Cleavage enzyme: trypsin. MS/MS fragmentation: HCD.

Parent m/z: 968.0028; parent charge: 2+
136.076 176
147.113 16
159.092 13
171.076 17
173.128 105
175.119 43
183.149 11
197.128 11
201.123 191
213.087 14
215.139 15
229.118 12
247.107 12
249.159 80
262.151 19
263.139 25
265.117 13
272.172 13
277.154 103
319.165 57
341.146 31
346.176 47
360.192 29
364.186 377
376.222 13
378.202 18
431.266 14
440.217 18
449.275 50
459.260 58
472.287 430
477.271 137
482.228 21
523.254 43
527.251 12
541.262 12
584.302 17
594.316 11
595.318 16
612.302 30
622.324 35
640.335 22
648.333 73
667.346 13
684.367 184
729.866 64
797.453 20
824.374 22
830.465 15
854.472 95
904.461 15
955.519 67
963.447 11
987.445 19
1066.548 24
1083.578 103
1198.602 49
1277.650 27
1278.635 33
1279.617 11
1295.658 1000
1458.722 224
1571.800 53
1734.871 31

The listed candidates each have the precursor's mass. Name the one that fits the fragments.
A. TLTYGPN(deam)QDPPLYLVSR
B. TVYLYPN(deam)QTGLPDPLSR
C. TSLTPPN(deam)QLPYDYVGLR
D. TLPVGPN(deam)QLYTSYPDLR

B: TVYLYPN(deam)QTGLPDPLSR. The counts of b and y ions that match are 4 for A, 19 for B, 1 for C and 2 for D.

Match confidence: good
Ion assignments: 136.076 [immonium Y], 173.128 [a2], 175.119 [y1], 201.123 [b2], 213.087 [int. PN(deam)], 249.159 [int. YL-CO], 262.151 [y2], 263.139 [int. VY], 277.154 [int. YL], 341.146 [int. PN(deam)Q], 346.176 [b3-H2O], 364.186 [b3], 376.222 [int. VYL], 440.217 [int. YLY], 449.275 [a4], 459.260 [b4-H2O], 472.287 [y4], 477.271 [b4], 612.302 [int. PN(deam)QTGL], 622.324 [b5-H2O], 640.335 [b5], 648.333 [y12++], 667.346 [y6-NH3], 684.367 [y6], 729.866 [y13++], 797.453 [y7], 854.472 [y8], 955.519 [y9], 963.447 [b8-NH3], 1066.548 [y10-NH3], 1083.578 [y10], 1198.602 [y11], 1277.650 [y12-H2O], 1278.635 [y12-NH3], 1295.658 [y12], 1458.722 [y13], 1571.800 [y14], 1734.871 [y15]